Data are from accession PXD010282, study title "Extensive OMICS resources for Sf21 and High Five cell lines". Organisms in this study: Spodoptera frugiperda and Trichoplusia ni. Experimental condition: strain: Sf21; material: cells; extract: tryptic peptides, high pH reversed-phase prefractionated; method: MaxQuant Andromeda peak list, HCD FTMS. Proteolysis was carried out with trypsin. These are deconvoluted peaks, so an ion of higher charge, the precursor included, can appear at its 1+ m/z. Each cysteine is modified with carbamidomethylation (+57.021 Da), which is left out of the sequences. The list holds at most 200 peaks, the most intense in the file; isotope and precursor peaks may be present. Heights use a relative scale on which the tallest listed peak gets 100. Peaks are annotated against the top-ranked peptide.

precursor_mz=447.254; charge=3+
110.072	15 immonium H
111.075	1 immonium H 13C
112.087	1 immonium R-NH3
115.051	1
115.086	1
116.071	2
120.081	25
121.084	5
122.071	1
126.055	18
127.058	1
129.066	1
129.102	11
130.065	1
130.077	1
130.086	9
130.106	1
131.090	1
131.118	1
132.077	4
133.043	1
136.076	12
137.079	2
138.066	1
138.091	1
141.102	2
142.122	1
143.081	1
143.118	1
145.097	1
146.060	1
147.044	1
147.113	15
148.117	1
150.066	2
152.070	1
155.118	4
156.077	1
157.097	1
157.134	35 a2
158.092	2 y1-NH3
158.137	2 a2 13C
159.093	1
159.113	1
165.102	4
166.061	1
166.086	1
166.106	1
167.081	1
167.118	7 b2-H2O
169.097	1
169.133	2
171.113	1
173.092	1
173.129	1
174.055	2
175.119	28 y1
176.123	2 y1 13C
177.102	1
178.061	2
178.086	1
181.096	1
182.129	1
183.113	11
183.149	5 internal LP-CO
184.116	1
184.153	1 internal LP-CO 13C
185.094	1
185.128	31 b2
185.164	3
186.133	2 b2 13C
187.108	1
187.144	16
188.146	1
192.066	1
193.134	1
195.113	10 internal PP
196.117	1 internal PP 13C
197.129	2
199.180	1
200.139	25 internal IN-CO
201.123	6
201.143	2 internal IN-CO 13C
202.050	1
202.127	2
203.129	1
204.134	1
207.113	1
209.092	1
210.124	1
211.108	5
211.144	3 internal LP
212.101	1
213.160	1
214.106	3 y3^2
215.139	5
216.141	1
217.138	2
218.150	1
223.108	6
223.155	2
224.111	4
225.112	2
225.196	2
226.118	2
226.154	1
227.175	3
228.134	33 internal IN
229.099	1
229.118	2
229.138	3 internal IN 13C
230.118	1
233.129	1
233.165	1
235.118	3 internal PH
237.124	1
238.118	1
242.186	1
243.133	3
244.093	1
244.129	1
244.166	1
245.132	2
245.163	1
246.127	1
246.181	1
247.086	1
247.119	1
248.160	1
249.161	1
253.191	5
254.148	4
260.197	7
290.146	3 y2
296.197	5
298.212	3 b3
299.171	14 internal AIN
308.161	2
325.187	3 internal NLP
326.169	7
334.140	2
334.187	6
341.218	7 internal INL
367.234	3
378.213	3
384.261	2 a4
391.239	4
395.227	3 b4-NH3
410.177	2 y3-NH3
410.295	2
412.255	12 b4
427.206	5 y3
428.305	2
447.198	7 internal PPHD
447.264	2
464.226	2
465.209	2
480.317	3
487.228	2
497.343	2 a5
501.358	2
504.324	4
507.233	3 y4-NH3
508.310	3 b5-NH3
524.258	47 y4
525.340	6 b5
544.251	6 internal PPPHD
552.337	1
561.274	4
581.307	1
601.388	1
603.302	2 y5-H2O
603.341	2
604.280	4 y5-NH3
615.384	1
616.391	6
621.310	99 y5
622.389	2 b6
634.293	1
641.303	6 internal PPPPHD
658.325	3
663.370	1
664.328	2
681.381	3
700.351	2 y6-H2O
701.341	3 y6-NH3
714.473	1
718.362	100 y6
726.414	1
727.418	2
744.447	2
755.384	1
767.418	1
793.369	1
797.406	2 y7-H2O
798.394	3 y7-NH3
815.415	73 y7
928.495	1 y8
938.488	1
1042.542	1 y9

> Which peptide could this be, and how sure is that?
{"LAINLPPPPHDR": "99%"}

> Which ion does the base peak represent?
Ion: y6. m/z: 718.362. Corresponds to the last 6 residues (PPPHDR), charge 1+.

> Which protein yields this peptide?
Testis-expressed protein 2 isoform X1 (LOC118264196, A0A9R0E8R1, Spodoptera frugiperda), residues 1050 to 1061 (other genes whose proteins hold it: 1).

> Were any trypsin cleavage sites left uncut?
No.